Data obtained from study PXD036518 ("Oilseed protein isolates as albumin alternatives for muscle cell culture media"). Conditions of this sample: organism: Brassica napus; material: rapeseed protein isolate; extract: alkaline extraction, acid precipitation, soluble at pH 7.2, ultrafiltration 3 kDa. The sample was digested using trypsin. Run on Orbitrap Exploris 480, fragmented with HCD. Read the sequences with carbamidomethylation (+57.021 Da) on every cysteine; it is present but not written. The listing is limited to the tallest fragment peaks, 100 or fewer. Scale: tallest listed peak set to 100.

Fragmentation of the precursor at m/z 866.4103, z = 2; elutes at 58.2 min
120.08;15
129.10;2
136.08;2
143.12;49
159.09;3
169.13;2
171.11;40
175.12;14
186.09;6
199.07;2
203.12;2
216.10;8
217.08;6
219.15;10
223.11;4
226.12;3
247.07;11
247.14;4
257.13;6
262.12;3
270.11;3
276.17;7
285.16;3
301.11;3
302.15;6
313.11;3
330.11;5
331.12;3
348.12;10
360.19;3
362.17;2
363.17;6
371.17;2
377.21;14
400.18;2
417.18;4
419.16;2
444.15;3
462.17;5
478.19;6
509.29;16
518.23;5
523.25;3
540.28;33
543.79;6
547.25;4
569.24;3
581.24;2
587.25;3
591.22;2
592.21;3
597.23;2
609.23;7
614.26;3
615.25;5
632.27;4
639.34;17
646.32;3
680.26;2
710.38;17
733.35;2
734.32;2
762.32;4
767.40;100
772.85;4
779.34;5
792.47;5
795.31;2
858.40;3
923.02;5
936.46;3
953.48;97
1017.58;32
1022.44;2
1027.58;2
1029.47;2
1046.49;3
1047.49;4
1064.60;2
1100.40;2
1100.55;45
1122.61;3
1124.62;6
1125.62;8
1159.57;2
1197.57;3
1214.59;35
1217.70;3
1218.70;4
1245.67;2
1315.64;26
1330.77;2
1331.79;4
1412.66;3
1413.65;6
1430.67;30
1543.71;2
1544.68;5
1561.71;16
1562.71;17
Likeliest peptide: AVMDTNFWGAVYTTR (almost certain)
Molecular formula: C78H114N20O23S
Monoisotopic mass: 1730.8086 Da
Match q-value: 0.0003
Measured neutral mass: 1730.806 Da
Interpreted peaks: {"immonium F": 120.08, "immonium Y": 136.08, "a2": 143.12, "immonium W": 159.09, "b2": 171.11, "y1": 175.12, "DT-H2O internal": 199.07, "TN internal": 216.10, "DT internal": 217.08, "MD internal": 247.07, "NF internal": 262.12, "y2": 276.17, "b3": 302.15, "DTN-H2O internal": 313.11, "MDT-H2O internal": 330.11, "DTN internal": 331.12, "MDT internal": 348.12, "y3-NH3": 360.19, "TNF internal": 363.17, "y3": 377.21, "b4": 417.18, "MDTN internal": 462.17, "DTNF internal": 478.19, "b5": 518.23, "y4-NH3": 523.25, "y4": 540.28, "b6-H2O": 614.26, "b6-NH3": 615.25, "b6": 632.27, "y5": 639.34, "y6": 710.38, "b7-NH3": 762.32, "y7": 767.40, "y13-NH3 2+": 772.85, "b7": 779.34, "y8-NH3": 936.46, "y8": 953.48, "b9": 1022.44, "y9": 1100.55, "y10-NH3": 1197.57, "y10": 1214.59, "y11": 1315.64, "y12-H2O": 1412.66, "y12-NH3": 1413.65, "y12": 1430.67, "y13-H2O": 1543.71, "y13-NH3": 1544.68, "y13": 1561.71, "y13 13C": 1562.71}